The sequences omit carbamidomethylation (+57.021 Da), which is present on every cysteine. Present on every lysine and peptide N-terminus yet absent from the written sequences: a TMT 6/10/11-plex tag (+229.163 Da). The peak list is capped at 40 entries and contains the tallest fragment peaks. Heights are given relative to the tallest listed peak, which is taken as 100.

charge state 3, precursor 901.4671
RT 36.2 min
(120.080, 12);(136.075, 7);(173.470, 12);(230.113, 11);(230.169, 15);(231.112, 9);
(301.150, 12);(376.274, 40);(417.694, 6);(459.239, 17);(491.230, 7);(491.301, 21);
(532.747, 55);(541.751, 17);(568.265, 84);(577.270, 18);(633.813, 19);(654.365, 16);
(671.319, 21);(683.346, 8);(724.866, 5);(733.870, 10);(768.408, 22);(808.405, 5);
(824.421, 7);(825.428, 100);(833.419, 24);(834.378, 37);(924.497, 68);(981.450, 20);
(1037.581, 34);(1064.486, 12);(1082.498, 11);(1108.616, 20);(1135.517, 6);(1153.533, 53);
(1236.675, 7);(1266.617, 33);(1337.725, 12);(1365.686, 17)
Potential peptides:
- NDPDYFTALVTQAIVGNYDK: 90%
Modifications: only the fixed ones | Formula: C117[13C]8H190N26[15N]2O38 | Calculated monoisotopic mass: 2701.4005 Da | Observed mass: 2701.379 Da | Termini: one end was not made by the enzyme
Annotation:
825.428 → y5+
924.497 → y6+
1153.533 → b8+
376.274 → y1+
834.378 → b5+
1037.581 → y7+
1266.617 → b9+
768.408 → y4+
671.319 → b4+
491.301 → y2+
1108.616 → y8+
981.450 → b6+
459.239 → b2+
1365.686 → b10+
654.365 → y3+
230.169 → intact tag
301.150 → int TQA
1064.486 → b7-H2O+
1337.725 → y10+
120.080 → F immonium
1082.498 → b7+
230.113 → int TQ
136.075 → Y immonium
1236.675 → y9+
1135.517 → b8-H2O+
808.405 → y5-NH3+

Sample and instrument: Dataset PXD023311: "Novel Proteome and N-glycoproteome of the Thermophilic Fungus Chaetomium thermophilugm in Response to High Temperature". The sample originates from Thermochaetoides thermophila. Experimental condition: strain: CGMCC 3.17990; material: mycelium; medium: CCM medium; time: 3 days growth; temperature: 30, 50 and 55 °C mixed in one TMT set; fraction: 11. Proteins were proteolysed with trypsin. Acquisition details: instrument Q Exactive Plus, fragmentation HCD.